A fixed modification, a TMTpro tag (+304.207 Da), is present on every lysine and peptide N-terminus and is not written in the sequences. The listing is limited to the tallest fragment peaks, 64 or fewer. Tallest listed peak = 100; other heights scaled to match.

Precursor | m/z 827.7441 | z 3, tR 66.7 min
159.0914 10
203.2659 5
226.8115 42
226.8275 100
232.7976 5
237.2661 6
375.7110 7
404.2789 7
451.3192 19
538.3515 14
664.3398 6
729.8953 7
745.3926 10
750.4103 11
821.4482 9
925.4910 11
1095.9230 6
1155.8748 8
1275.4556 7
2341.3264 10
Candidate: VM(+15.99)AQAWTADDFGSNESK - 90%
Mods: oxidation on M2
Chemical formula: C95[13C]14H167N23[15N]4O36S
Calculated monoisotopic mass: 2480.2139 Da
Cleavages seen: 6 of 16
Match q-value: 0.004
Order not fixed by the main ion series: M2-Q4, W6-F11, G12-E15
Annotation:
159.0914 10 immonium W
203.2659 5 none
226.8115 42 none
226.8275 100 none
232.7976 5 none
237.2661 6 none
375.7110 7 none
404.2789 7 b1+
451.3192 19 y1+
538.3515 14 y2+
664.3398 6 none
729.8953 7 none
745.3926 10 none
750.4103 11 b4+
821.4482 9 b5+
925.4910 11 y6+
1095.9230 6 none
1155.8748 8 none
1275.4556 7 none
2341.3264 10 none

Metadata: The sample was digested using trypsin. Acquisition instrument: Orbitrap Fusion Lumos.